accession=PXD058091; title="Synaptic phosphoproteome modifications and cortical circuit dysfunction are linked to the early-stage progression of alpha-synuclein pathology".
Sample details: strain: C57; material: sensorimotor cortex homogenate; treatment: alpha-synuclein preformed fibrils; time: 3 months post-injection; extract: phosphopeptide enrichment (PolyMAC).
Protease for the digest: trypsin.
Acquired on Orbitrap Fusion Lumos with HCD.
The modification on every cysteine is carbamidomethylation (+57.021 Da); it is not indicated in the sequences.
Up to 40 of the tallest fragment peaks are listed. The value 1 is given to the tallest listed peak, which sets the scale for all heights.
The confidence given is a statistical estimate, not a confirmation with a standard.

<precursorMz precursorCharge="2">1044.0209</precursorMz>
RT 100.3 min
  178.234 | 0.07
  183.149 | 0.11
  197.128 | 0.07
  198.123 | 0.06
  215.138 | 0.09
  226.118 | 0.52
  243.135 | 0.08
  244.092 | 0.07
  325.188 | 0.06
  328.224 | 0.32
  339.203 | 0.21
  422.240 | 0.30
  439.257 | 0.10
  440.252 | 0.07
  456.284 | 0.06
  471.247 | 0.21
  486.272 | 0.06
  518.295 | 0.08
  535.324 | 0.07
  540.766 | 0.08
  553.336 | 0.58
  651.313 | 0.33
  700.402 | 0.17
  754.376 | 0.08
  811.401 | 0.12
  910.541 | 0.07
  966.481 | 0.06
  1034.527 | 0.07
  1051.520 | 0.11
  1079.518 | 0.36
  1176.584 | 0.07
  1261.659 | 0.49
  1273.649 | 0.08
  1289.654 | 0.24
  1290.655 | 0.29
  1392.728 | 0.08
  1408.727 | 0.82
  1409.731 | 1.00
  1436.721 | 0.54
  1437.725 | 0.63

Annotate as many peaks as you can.
215.138,y2-H3PO4
325.188,int NPI
328.224,y3-H3PO4
339.203,int PQL
456.284,y4-H3PO4
471.247,b4
486.272,int IFPQ
553.336,y5-H3PO4
651.313,y5
700.402,y6-H3PO4
754.376,b6
811.401,b7
910.541,y8-H3PO4
1051.520,a10
1079.518,b10
1261.659,a12
1289.654,b12
1290.655,b12 iso1
1408.727,a13
1409.731,a13 iso1
1436.721,b13
1437.725,b13 iso1

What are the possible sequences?
AWGRPWGPGNPIFPQLT[+79.9663]L
ID confidence: 99%

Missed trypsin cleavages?
No.

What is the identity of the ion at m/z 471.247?
At m/z 471.247 the ion is b4, which denotes the first 4 residues (AWGR), charge 1+.

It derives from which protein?
Probable G-protein coupled receptor 162 (Gpr162, Q3UN16), residues 571 to 588.

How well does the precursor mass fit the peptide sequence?
Since the calculated m/z is 1044.0168, the error works out to +4.0 ppm.